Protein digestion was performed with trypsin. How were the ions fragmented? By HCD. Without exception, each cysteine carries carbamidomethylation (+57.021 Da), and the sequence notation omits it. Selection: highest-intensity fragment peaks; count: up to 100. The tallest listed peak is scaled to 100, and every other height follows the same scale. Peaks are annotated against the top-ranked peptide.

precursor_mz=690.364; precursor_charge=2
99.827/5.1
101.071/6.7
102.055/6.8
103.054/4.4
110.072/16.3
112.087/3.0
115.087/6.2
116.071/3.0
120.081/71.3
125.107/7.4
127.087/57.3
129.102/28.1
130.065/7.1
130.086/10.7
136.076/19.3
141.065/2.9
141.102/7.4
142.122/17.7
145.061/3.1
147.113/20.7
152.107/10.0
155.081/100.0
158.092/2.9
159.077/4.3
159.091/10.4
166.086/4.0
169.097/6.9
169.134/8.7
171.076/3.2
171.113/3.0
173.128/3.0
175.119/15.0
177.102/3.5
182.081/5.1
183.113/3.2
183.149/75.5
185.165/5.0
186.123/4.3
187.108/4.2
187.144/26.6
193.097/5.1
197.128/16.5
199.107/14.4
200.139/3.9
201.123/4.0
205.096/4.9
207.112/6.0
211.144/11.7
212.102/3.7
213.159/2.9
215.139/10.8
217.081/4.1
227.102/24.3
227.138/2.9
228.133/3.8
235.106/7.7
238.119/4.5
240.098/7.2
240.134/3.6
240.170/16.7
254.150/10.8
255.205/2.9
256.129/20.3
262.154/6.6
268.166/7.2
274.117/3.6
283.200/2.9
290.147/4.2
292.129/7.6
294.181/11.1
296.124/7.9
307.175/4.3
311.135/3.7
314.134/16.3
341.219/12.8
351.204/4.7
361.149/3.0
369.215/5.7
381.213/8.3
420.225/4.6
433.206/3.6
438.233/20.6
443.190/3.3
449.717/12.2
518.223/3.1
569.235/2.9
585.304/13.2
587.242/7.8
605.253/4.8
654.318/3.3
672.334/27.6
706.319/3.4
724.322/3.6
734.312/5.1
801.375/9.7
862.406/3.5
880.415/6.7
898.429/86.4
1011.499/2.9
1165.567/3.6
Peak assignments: {"898.429": "y8", "120.081": "immonium F", "129.102": "y1-18", "672.334": "y6", "187.144": "a2", "147.113": "y1", "438.233": "y4", "256.129": "int(TGP)", "197.128": "b2-18", "314.134": "int(PES)", "585.304": "y5", "341.219": "a4", "449.717": "y8^2", "294.181": "y2", "254.150": "b3-18", "215.139": "b2", "130.086": "y1-17", "801.375": "y7", "381.213": "y3", "296.124": "int(PES-18)", "292.129": "int(SFG)", "268.166": "int(GPI)", "102.055": "immonium E", "880.415": "y8-18", "369.215": "b4", "605.253": "int(PESFGS)", "351.204": "b4-18", "420.225": "y4-18", "238.119": "int(TGP-18)", "274.117": "int(SFG-18)", "654.318": "y6-18", "518.223": "int(PESFG)"}
Putative peptide: LTGPIPESFGSFK
Certainty: 99%
Other candidates: -
Mods: none
Calculated monoisotopic mass: 1378.7133 Da
Share of listed intensity explained: 44%
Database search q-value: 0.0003
Residues whose order the peaks leave open: L1-T2, G3-P4